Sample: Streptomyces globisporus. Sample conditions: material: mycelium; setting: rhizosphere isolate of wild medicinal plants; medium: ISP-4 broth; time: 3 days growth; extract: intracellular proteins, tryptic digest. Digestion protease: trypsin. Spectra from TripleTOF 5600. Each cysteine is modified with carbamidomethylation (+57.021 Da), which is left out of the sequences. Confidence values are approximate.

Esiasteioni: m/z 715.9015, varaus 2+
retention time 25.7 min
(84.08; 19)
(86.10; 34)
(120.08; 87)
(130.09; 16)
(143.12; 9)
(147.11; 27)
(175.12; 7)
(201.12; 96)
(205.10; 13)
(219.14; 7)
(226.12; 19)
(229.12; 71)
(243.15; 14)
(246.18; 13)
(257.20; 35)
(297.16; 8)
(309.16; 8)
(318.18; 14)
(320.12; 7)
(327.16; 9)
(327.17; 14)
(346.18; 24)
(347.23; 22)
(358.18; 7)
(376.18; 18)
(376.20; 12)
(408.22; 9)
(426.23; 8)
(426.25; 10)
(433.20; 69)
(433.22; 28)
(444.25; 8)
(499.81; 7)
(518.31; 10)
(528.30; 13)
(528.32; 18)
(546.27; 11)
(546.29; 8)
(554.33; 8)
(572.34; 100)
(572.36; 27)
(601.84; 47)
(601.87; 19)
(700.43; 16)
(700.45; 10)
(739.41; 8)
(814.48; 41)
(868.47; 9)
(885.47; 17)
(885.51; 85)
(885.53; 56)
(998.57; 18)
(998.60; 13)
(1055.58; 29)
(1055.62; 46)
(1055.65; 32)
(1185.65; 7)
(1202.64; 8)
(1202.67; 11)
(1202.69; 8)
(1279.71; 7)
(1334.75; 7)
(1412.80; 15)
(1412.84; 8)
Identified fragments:
147.11 → y1
246.18 → y2
347.23 → y3
572.34 → y5
700.43 → y6
814.48 → y7
885.51 → y8
998.60 → y9
499.81 → y9(2+)
1055.62 → y10
528.32 → y10(2+)
1202.69 → y11
601.84 → y11(2+)
229.12 → b2
376.18 → b3
433.20 → b4
546.29 → b5
130.09 → y1-17
554.33 → y5-18
1185.65 → y11-17
201.12 → a2
205.10 → int FG
226.12 → int PQ
318.18 → int LFG
86.10 → imm L/I
120.08 → imm F
First choice: DLFGIANKPQTVK
How sure: high, 99%
Other candidates: n/a
Modified residues: none; Elemental formula: C65H107N17O19; Calculated monoisotopic mass: 1429.7929 Da; Error: -3.1 ppm; Matched intensity: 62%; From protein: Secreted protein (SGL43_03765, A0ABN8V2H2); Taxon: Streptomyces globisporus; Neutral mass: 1429.788 Da